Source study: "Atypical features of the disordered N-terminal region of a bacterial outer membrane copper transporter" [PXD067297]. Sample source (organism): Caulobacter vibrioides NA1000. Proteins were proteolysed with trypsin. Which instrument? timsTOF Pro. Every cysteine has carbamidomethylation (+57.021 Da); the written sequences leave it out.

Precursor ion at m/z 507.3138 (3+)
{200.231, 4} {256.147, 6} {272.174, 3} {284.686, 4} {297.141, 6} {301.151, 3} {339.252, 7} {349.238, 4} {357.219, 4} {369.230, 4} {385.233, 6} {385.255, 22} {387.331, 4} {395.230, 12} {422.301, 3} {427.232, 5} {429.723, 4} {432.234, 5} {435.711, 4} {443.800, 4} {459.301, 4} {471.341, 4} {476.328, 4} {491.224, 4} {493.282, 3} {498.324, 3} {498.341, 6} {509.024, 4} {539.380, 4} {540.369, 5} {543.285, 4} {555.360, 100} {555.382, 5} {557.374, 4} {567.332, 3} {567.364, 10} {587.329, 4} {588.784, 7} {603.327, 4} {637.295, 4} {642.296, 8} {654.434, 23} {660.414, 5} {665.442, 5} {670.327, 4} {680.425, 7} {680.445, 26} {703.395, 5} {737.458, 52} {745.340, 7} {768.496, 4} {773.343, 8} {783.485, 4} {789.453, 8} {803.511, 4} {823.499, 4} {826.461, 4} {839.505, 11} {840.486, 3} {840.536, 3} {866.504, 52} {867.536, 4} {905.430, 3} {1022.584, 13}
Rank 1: TVRPILGEVGILPR
Est. probability: 0.99
Modifications: none
Monoisotopic mass: 1518.9246 Da
Backbone bonds with an ion: 10 of 13
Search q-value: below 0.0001
Taxon: Caulobacter vibrioides
Neutral mass: 1518.920 Da
Order taken from the database: T1-V2, P4-I5, P13-R14
Explained peaks:
* 272.174 = y2+
* 385.255 = y3+
* 498.341 = y4+
* 555.360 = y5+
* 654.434 = y6+
* 783.485 = y7+
* 840.486 = y8+
* 660.414 = y12++
* 357.219 = b3+
* 567.364 = b5+
* 680.445 = b6+
* 737.458 = b7+
* 369.230 = b7++
* 866.504 = b8+
* 1022.584 = b10+